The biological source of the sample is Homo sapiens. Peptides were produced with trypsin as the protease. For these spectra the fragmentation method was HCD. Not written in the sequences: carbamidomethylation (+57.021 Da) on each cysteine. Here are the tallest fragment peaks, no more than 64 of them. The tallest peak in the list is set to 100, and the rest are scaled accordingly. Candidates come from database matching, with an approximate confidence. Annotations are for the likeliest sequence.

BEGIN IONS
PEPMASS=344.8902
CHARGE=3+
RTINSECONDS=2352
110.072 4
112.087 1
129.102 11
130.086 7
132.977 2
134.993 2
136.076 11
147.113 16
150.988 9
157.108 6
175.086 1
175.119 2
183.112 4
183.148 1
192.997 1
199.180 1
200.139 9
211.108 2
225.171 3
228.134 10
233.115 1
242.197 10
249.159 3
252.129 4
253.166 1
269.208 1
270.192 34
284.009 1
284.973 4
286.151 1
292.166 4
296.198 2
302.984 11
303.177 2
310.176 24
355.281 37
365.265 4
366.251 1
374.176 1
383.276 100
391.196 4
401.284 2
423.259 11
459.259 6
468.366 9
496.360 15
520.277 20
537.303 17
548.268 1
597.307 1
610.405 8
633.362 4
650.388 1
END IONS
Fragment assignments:
  112.087 imm(R-NH3)
  129.102 y1-H2O
  130.086 y1-NH3
  136.076 imm(Y)
  147.113 y1
  200.139 internal IN-CO
  228.134 internal IN
  242.197 a2
  253.166 b2-NH3
  270.192 b2
  292.166 y2-H2O
  310.176 y2
  355.281 a3
  365.265 b3-H2O
  366.251 b3-NH3
  383.276 b3
  391.196 internal NLY
  423.259 y3
  468.366 a4
  496.360 b4
  520.277 y4-NH3
  537.303 y4
  610.405 b5
  633.362 y5-NH3
  650.388 y5
Interpretation: RLLINLYK, 99%
Calculated mass: 1031.6492 Da
Mass error: -0.4 ppm
Intensity explained: 82%
Backbone bonds with an ion: 6 of 7
Taxon: Homo sapiens
Measured neutral mass: 1031.649 Da
Stretches of unproven order: R1-L2